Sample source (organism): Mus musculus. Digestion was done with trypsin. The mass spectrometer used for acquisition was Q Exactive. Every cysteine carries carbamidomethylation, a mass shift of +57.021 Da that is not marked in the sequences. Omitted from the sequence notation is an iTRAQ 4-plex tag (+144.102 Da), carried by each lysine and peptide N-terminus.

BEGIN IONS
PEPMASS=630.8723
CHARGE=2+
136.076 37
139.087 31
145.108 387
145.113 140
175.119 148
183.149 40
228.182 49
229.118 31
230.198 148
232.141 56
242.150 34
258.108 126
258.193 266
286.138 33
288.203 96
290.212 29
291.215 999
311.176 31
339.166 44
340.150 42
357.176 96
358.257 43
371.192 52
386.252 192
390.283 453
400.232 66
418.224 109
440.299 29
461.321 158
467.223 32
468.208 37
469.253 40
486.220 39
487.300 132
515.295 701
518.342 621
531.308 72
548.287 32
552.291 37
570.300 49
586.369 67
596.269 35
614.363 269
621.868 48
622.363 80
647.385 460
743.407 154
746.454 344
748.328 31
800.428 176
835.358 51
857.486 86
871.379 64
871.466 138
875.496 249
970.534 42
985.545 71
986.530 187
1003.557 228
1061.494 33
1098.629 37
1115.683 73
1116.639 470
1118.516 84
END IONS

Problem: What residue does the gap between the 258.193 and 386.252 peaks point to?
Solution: Observed 128.059, residue mass 128.059, matched to glutamine (Q).

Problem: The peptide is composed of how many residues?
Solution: The peptide has 9 residues.

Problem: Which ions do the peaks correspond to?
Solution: {"145.11": "whole tag", "229.12": "int(EV)", "230.20": "a1", "258.11": "int(QE)", "258.19": "b1", "286.14": "int(VEG)", "291.22": "y1", "339.17": "int(QEV-H2O)", "357.18": "int(QEV)", "358.26": "a2", "386.25": "b2", "390.28": "y2", "461.32": "y3", "486.22": "int(QEVE)", "487.30": "a3", "515.30": "b3", "518.34": "y4", "586.37": "a4", "614.36": "b4", "621.87": "precursor-H2O^2", "622.36": "precursor-NH3^2", "647.39": "y5", "743.41": "b5", "746.45": "y6", "800.43": "b6", "857.49": "y7-H2O", "871.47": "b7", "875.50": "y7", "970.53": "b8", "985.55": "y8-H2O", "986.53": "y8-NH3", "1003.56": "y8"}

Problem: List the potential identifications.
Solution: LQEVEGAVK
How sure: 0.99

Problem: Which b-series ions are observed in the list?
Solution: b1, b2, b3, b4, b5, b6, b7 and b8.